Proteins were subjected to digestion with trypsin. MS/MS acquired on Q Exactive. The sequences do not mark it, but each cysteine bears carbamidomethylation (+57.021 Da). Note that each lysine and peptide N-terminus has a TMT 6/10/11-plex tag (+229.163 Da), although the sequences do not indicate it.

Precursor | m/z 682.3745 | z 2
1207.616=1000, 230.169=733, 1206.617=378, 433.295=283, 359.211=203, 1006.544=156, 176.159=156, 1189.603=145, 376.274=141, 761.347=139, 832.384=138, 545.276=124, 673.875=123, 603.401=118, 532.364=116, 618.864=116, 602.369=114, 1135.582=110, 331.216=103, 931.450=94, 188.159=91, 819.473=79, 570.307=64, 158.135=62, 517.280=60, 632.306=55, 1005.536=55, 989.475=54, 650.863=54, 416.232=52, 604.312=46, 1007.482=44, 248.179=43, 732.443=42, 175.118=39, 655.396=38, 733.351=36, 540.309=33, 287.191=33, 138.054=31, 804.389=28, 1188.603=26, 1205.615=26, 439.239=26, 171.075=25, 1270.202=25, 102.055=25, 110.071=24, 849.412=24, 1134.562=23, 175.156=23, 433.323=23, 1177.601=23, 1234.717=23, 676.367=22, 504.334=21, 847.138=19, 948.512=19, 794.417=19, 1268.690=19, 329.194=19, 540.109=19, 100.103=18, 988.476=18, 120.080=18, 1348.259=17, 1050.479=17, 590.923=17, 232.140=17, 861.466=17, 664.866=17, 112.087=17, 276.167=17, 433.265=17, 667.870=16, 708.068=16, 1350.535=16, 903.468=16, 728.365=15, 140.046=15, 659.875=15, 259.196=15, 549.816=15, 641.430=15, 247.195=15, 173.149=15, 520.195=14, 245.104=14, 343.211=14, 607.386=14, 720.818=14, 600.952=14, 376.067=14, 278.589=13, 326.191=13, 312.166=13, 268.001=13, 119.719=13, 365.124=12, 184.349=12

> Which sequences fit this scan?
EGESEAVGK - confident, 99%

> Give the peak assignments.
immonium E = 102.055 | intact tag = 230.169 | a1 = 331.216 | b1 = 359.211 | y1 = 376.274 | b2 = 416.232 | y2 = 433.295 | a3 = 517.280 | y3 = 532.364 | b3 = 545.276 | y4 = 603.401 | a4 = 604.312 | b4 = 632.306 | y5 = 732.443 | a5 = 733.351 | b5 = 761.347 | a6 = 804.389 | y6 = 819.473 | b6 = 832.384 | b7 = 931.450 | y7 = 948.512 | b8 = 988.476 | y8 = 1005.536

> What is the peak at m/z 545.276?
For m/z 545.276, the assignment is b3: the first 3 residues (EGE), charge 1+.

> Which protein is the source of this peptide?
Peptidase S1 domain-containing protein (NEMVEDRAFT_v1g1857, A7RMG1), residues 175 to 183.

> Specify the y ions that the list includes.
y1, y2, y3, y4, y5, y6, y7 and y8.

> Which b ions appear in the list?
b1, b2, b3, b4, b5, b6, b7 and b8.